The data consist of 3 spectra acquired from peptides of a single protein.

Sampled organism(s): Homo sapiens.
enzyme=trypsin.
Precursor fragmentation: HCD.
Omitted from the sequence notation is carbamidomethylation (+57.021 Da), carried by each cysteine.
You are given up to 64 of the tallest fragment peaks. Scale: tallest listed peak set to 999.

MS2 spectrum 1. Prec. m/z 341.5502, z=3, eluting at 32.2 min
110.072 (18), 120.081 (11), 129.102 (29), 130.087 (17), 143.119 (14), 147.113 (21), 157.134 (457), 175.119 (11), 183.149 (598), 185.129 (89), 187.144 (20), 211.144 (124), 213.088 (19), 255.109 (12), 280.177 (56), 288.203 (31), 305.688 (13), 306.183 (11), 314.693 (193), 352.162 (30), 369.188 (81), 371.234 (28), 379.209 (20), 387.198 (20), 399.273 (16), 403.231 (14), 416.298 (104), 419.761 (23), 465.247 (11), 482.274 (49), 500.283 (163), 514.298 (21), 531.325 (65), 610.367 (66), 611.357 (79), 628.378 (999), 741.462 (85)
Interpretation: ALPLPDRLK
Match probability: 0.99
Identified fragments:
y1	147.113
y3	416.298
y4	531.325
y5	628.378
y5^2	314.693
y6	741.462
y6^2	371.234
y7^2	419.761
y7^3	280.177
b2	185.129
y1-H2O	129.102
y1-NH3	130.087
y3-NH3	399.273
y4-NH3	514.298
y5-H2O	610.367
y5-NH3	611.357
y5-H2O^2	305.688
a2	157.134
LP-CO internal	183.149
LP internal	211.144
PD internal	213.088
PDR internal	369.188
LPDR internal	482.274

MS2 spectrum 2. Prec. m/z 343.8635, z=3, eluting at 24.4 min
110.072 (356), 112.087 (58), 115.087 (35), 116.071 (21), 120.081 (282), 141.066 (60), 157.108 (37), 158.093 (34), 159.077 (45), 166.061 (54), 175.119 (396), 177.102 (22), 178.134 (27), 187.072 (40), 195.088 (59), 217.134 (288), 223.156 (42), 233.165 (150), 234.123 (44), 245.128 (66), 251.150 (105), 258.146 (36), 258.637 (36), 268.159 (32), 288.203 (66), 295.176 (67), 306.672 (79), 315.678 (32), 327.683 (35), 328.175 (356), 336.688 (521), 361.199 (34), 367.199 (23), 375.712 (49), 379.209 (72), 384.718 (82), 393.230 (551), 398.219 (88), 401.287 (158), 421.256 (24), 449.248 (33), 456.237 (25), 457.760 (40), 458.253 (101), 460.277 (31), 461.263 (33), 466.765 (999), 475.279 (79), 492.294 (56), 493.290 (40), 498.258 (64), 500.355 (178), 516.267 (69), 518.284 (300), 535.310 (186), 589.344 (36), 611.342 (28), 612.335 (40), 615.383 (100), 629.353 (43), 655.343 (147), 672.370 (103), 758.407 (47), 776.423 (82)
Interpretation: PFLHGFRR
Match probability: 0.99
Identified fragments:
y1	175.119
y4	535.310
y4^2	268.159
y5	672.370
y5^2	336.688
y6^2	393.230
y7^2	466.765
b2	245.128
y1-H2O	157.108
y1-NH3	158.093
y3-H2O	460.277
y3-NH3	461.263
y4-NH3	518.284
y5-NH3	655.343
y5-NH3^2	328.175
y6-NH3^2	384.718
y7-NH3^2	458.253
a2	217.134
HG internal	195.088
LH-CO internal	223.156
LH internal	251.150
GFR internal	361.199
FLH internal	398.219
HGFR internal	498.258
Imm-H	110.072
Imm-R-NH3	112.087
Imm-F	120.081

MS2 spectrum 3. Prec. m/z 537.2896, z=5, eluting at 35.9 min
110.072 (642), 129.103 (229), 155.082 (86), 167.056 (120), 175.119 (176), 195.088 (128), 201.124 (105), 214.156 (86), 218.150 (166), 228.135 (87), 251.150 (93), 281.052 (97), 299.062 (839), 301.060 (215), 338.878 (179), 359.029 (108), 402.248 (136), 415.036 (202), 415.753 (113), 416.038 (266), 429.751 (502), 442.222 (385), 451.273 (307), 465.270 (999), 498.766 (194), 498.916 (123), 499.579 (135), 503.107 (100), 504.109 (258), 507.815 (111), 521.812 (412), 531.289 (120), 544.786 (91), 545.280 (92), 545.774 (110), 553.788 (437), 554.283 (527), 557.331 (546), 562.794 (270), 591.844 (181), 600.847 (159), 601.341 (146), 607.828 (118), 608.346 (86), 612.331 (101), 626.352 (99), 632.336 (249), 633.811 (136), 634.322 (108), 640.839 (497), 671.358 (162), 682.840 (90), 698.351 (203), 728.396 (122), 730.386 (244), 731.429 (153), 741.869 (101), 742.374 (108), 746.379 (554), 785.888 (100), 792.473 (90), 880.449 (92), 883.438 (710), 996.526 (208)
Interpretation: HGKTALLHALASSDGVQIHNTENIR
Match probability: 0.99
Identified fragments:
y1	175.119
y3	402.248
y4	531.289
y5	632.336
y6	746.379
y7	883.438
y7^2	442.222
y8	996.526
y8^2	498.766
y9^2	562.794
y10^2	612.331
y11^2	640.839
y12^2	698.351
y13^2	741.869
b2	195.088
b6	608.346
b8^2	429.751
b9^2	465.270
b10^2	521.812
b11^2	557.331
b12^2	600.847
b15^2	730.386
y9-H2O^2	553.788
y9-NH3^2	554.283
b12-H2O^2	591.844
prec^4	671.358
VQ internal	228.135
LH internal	251.150
Imm-H	110.072
y13^2 isotope	742.374

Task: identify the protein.
Ankyrin repeat and SOCS box protein 6 (ASB6, Q9NWX5).

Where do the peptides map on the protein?
PFLHGFRR (2-9), HGKTALLHALASSDGVQIHNTENIR (170-194), ALPLPDRLK (398-406).

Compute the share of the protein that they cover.
The peptides cover 42 of the 421 residues, i.e. 10%.